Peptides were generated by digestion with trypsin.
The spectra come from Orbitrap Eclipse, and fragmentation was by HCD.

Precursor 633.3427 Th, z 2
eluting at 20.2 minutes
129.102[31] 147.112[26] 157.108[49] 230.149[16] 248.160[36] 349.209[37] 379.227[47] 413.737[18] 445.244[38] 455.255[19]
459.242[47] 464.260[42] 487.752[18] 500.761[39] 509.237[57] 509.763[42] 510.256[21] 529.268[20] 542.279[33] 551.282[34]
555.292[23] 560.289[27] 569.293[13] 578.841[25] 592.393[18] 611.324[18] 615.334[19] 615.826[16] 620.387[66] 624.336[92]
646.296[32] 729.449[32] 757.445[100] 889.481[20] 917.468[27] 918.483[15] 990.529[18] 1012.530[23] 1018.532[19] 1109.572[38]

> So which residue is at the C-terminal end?
Lysine (K)

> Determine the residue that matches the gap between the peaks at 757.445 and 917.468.
The gap is 160.023, which matches cysteine (C) with carbamidomethylation, residue mass 160.031.

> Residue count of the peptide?
It contains 11 residues.

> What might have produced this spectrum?
  RPPGVLHC(+57.02)TTK, probability 0.99

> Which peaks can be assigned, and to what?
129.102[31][y1-H2O] 147.112[26][y1] 157.108[49][?] 230.149[16][y2-H2O] 248.160[36][y2] 349.209[37][y3] 379.227[47][b7^2] 413.737[18][?] 445.244[38][?] 455.255[19][?]
459.242[47][b8^2] 464.260[42][?] 487.752[18][?] 500.761[39][b9-H2O^2] 509.237[57][y4] 509.763[42][b9^2] 510.256[21][?] 529.268[20][?] 542.279[33][?] 551.282[34][b10-H2O^2]
555.292[23][y10^2] 560.289[27][b10^2] 569.293[13][?] 578.841[25][?] 592.393[18][a6] 611.324[18][?] 615.334[19][?] 615.826[16][?] 620.387[66][b6] 624.336[92][prec-H2O^2]
646.296[32][y5] 729.449[32][a7] 757.445[100][b7] 889.481[20][a8] 917.468[27][b8] 918.483[15][?] 990.529[18][a9] 1012.530[23][y9] 1018.532[19][b9] 1109.572[38][y10]

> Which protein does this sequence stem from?
2',3'-cyclic-nucleotide 3'-phosphodiesterase (CNP, P09543), residues 245 to 255.